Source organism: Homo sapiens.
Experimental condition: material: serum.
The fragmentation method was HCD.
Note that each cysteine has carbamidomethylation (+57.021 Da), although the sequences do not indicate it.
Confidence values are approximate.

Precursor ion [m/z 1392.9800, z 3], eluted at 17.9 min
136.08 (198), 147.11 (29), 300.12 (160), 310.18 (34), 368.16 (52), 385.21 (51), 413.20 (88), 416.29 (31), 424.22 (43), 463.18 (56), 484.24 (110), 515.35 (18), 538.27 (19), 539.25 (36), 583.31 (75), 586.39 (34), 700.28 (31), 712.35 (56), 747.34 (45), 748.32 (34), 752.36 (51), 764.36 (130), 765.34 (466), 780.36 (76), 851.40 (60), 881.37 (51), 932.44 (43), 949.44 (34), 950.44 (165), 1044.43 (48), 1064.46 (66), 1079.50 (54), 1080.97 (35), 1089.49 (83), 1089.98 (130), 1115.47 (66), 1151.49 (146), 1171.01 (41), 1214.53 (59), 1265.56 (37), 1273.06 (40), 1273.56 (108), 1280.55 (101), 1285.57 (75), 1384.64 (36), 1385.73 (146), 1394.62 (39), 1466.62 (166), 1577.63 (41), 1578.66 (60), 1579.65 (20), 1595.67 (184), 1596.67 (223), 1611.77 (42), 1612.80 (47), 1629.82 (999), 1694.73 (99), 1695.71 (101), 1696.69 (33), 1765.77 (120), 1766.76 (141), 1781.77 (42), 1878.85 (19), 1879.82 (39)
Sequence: EMTKNQVSLTCLVKGFYPSDIAVEWESN(deam)GQPENNYK [0.50] or EMTKNQVSLTCLVKGFYPSDIAVEWESNGQPEN(deam)NYK [0.35]
Organism: Homo sapiens
Annotated peaks (top candidate):
136.08,imm Y
147.11,y1
300.12,int(PSD)
310.18,y2
368.16,int(GFY)
413.20,int(PSDI)
424.22,y3
463.18,int(YPSD)
484.24,int(PSDIA)
538.27,y4
583.31,int(PSDIAV)
747.34,y6-17
764.36,y6
949.44,y8
1064.46,y9
1080.97,y19-17(2+)
1089.49,y19(2+)
1089.98,y19(2+)+i
1151.49,y10
1171.01,y20(2+)
1273.06,y22(2+)
1273.56,y22(2+)+i
1280.55,y11
1466.62,y12
1577.63,y13-18
1595.67,y13
1596.67,y13+i
1694.73,y14
1765.77,y15
1878.85,y16